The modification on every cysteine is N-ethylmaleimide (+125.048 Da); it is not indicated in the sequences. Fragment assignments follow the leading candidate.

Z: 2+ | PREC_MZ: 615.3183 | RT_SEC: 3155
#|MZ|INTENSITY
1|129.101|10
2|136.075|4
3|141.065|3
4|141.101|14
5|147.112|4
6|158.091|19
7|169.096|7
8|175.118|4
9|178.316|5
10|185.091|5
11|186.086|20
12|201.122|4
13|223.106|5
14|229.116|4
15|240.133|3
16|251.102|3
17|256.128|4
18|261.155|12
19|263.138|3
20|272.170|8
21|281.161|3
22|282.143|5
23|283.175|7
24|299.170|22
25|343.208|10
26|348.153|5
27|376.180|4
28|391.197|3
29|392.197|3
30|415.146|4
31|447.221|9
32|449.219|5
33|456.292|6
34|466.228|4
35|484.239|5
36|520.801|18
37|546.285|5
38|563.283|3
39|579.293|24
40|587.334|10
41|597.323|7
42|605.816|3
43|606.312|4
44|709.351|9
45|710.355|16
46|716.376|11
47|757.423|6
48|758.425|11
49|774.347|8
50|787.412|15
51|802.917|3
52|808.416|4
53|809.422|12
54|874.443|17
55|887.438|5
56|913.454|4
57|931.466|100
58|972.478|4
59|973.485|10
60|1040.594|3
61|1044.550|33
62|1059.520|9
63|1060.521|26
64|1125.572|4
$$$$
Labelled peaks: 175.12 y1, 272.17 y2, 343.21 y3, 456.29 y4, 587.33 y5, 716.38 y6, 787.41 y7, 874.44 y8, 931.47 y9, 466.23 y9^2+, 1044.55 y10, 186.09 b2, 299.17 b3, 774.35 b8, 887.44 b9, 913.45 y9-18, 281.16 b3-18, 282.14 b3-17, 158.09 a2, 606.31 parent-18^2+, 141.10 AP-28 internal, 169.10 AP internal
Peptide: NALGSAEMLAPR
Match probability: 99%
Chemical formula: C51H88N16O17S | Monoisotopic mass: 1228.6234 Da | Matched intensity: 53% | Bond coverage: 10 of 11 | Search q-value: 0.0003 | Residues whose order the peaks leave open: N1-A2

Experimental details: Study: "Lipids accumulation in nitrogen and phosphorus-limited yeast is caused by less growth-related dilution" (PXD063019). Species listed for the study: Yarrowia lipolytica and Rhodotorula toruloides. Conditions of this sample: strain: IFO0880; material: cells; method: label-free data-dependent acquisition, Orbitrap Fusion Lumos. The digesting enzyme was trypsin. Fragmentation | HCD.